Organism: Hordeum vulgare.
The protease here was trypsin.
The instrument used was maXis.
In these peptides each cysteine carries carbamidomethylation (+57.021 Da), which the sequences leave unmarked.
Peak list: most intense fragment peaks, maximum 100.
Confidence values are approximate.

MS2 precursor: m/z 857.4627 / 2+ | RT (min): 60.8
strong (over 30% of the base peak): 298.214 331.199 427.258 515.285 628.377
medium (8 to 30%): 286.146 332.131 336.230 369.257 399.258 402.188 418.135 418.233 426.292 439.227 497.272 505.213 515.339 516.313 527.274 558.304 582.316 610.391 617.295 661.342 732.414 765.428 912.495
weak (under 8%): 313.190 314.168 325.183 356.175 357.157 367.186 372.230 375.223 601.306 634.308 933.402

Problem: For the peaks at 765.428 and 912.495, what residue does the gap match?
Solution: The spacing of 147.067 matches phenylalanine (F), whose residue mass is 147.068.

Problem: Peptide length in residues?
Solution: Peptide length = 15 residues.

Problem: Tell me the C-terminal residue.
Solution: Residue: lysine (K).

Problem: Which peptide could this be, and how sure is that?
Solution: {"ALLEMMIFHLPSPSK": "99%"}

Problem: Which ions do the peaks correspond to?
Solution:
m/z 298.214: b3
m/z 313.190: y3-H2O
m/z 314.168: y3-NH3
m/z 331.199: y3
m/z 418.233: y4
m/z 427.258: b4
m/z 497.272: y5-H2O
m/z 515.285: y5
m/z 558.304: b5
m/z 628.377: y6
m/z 765.428: y7
m/z 912.495: y8

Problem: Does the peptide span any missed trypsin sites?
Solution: Count: 0.